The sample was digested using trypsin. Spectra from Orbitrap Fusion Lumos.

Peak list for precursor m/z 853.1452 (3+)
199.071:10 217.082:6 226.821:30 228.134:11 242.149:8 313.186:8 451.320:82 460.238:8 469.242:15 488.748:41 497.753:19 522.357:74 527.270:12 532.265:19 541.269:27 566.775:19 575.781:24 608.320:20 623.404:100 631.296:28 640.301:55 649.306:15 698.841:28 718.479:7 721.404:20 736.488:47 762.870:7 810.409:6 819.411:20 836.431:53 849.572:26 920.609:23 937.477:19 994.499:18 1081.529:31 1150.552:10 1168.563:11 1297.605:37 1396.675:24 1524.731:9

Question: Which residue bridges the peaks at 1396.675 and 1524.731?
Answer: The gap is 128.056, which matches glutamine (Q), residue mass 128.059.

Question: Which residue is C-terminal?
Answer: Residue: lysine (K).

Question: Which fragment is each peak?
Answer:
623.404,y3
451.320,y1
522.357,y2
836.431,b5
736.488,y4
1297.605,b10
1081.529,b8
849.572,y5
1396.675,b11
920.609,y6
608.320,b3
721.404,b4
937.477,b6
994.499,b7
228.134,internal VQ
1168.563,b9
1150.552,b9-H2O
199.071,internal DT-H2O
1524.731,b12
313.186,internal QIA
242.149,internal QI
718.479,y4-H2O
217.082,internal DT

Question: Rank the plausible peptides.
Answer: (+304.21)-TSDLDTGSSEVQIALLTAK(+304.21)
Chance of being right: 0.99

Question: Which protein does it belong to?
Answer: Small ribosomal subunit protein uS15 (rpsO, Q6MMS3), residues 17 to 35.

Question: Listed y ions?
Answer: y1, y2, y3, y4, y5 and y6.

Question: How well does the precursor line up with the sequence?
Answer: The theoretical m/z is 853.1454, which gives an error of -0.2 ppm.

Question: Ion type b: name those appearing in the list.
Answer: b3, b4, b5, b6, b7, b8, b9, b10, b11 and b12.